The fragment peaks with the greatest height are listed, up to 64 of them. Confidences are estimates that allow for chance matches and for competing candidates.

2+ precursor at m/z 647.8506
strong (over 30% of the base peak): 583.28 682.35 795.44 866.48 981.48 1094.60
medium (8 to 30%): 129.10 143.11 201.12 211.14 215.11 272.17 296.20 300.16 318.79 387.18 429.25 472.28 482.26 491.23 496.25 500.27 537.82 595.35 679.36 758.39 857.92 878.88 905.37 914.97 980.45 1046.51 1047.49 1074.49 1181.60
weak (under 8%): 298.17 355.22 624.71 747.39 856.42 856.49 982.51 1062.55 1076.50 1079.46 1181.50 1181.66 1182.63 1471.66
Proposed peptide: LSIDAIVSAYSR - 99%
Modifications: none
Elemental formula: C57H95N15O19
Theoretical neutral mass: 1293.6929 Da
Mass error: -4.8 ppm
Intensity explained: 53%
Bond coverage: 8 of 11
Precursor neutral mass: 1293.687 Da
Assigned peaks:
201.12	b2
296.20	b3-H2O
472.28	a5
482.26	b5-H2O
496.25	y4
500.27	b5
583.28	y5
595.35	b6-H2O
682.35	y6
795.44	y7
866.48	y8
981.48	y9
1094.60	y10
1181.60	y11

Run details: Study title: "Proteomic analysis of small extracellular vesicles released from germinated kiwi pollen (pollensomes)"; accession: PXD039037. Sample origin: Actinidia chinensis. The proteins were cleaved with trypsin. Instrument | TripleTOF 6600.